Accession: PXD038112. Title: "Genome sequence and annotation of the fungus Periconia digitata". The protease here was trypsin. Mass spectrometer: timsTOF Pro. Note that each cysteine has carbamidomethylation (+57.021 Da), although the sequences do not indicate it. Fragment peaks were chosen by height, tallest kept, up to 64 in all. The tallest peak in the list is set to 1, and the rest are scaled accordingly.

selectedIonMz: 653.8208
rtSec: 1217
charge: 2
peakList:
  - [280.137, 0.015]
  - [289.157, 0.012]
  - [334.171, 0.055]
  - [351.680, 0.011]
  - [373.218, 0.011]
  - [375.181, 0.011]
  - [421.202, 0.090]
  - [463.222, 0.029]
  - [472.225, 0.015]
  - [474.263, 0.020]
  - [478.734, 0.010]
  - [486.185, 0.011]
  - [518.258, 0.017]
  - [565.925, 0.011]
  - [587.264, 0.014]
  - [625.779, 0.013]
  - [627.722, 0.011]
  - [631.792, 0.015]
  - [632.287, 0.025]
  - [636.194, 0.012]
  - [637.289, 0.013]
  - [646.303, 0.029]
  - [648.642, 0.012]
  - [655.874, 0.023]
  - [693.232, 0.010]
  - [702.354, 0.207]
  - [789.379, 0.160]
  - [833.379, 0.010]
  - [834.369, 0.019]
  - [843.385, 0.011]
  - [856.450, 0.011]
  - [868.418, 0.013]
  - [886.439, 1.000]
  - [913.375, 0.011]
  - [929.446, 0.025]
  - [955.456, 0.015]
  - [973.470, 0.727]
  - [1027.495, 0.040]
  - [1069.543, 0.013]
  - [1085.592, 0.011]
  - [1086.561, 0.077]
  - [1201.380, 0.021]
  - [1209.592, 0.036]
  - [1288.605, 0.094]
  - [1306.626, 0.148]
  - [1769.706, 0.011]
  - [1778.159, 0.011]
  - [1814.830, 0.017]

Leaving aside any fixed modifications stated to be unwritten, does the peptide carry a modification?
No modifications to list.

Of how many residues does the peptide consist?
Length: 12 residues.

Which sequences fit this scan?
GYISPSPMTPTR
How sure: 99%

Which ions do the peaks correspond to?
373.218  y3+
474.263  y4+
351.680  y6++
789.379  y7+
886.439  y8+
973.470  y9+
1086.561  y10+
334.171  b3+
421.202  b4+
518.258  b5+
702.354  b7+
833.379  b8+
868.418  y8-H2O+
955.456  y9-H2O+
478.734  y9-NH3++
1069.543  y10-NH3+

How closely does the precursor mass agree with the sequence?
Using the theoretical m/z of 653.8266, one obtains an error of -8.9 ppm.

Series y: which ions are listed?
y3, y4, y6, y7, y8, y9 and y10.

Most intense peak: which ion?
m/z 886.439 = y8+; the last 8 residues (PSPMTPTR), charge 1+.